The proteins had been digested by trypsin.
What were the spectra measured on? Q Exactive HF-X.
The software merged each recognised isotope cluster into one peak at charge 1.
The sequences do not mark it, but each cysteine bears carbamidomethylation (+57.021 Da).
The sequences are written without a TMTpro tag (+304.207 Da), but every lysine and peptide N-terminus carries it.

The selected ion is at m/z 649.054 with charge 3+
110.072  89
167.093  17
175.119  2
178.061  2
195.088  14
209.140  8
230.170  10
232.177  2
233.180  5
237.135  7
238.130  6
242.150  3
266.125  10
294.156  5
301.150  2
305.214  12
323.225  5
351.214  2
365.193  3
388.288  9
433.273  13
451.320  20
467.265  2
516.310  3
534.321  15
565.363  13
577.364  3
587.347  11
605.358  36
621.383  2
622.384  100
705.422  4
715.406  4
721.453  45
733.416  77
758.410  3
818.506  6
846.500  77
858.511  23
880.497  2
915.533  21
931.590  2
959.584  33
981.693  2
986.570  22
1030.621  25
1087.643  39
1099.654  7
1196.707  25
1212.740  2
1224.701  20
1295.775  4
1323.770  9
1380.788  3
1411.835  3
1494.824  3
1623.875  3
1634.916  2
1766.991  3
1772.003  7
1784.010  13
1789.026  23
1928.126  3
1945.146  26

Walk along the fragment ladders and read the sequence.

Precursor m/z 649.054, charge 3+, neutral mass 1944.140 Da.

Beginning at water plus a proton (19.018), read the y ions from the C-terminus:
y1 451.320: +432.302 = K(+304.21)
y2 565.363: +114.043 = N
y3 622.384: +57.021 = G
y4 721.453: +99.069 = V
y5 858.511: +137.058 = H
y6 915.533: +57.022 = G
y7 986.570: +71.037 = A
y8 1099.654: +113.084 = L/I
y9 1212.740: +113.086 = L/I
y11 1411.835: +199.095 = a gap, perhaps A + Q
Between the last y ion and the whole peptide (MH+): 533.31 = a gap, perhaps Q + T, after taking off the terminal +304.21

b ladder (N-terminus first), start = proton (1.007):
b1 433.273: +432.266 = Q with the terminal +304.21
b2 534.321: +101.048 = T
b3 605.358: +71.037 = A
b4 733.416: +128.058 = Q
b5 846.500: +113.084 = L/I
b6 959.584: +113.084 = L/I
b7 1030.621: +71.037 = A
b8 1087.643: +57.022 = G
b9 1224.701: +137.058 = H
b10 1323.770: +99.069 = V
b11 1380.788: +57.018 = G
b12 1494.824: +114.036 = N
Step from the final b ion to the whole peptide (MH+ - H2O): 432.31 = K(+304.21)

Match: QTAQLIAGHVGNK, calculated mass 1944.140 Da. The mass differences alone cannot distinguish L from I.

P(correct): 0.99
Labelled peaks:
| m/z | ion |
|---|---|
| 451.320 | y1+ |
| 565.363 | y2+ |
| 622.384 | y3+ |
| 721.453 | y4+ |
| 858.511 | y5+ |
| 915.533 | y6+ |
| 986.570 | y7+ |
| 1099.654 | y8+ |
| 1212.740 | y9+ |
| 1411.835 | y11+ |
| 433.273 | b1+ |
| 534.321 | b2+ |
| 605.358 | b3+ |
| 733.416 | b4+ |
| 846.500 | b5+ |
| 959.584 | b6+ |
| 1030.621 | b7+ |
| 1087.643 | b8+ |
| 1224.701 | b9+ |
| 1323.770 | b10+ |
| 1380.788 | b11+ |
| 1494.824 | b12+ |
| 516.310 | b2-H2O+ |
| 587.347 | b3-H2O+ |
| 715.406 | b4-H2O+ |
| 577.364 | a3+ |
| 705.422 | a4+ |
| 818.506 | a5+ |
| 931.590 | a6+ |
| 1196.707 | a9+ |
| 1295.775 | a10+ |
| 1945.146 | prec+ |
| 167.093 | internal GH-CO |
| 195.088 | internal GH |
| 209.140 | internal HV-CO |
| 237.135 | internal HV |
| 242.150 | internal QL |
| 266.125 | internal AGH |
| 294.156 | internal GHV |
| 301.150 | internal TAQ |
| 365.193 | internal AGHV |
| 110.072 | Imm-H |
| 305.214 | intact tag |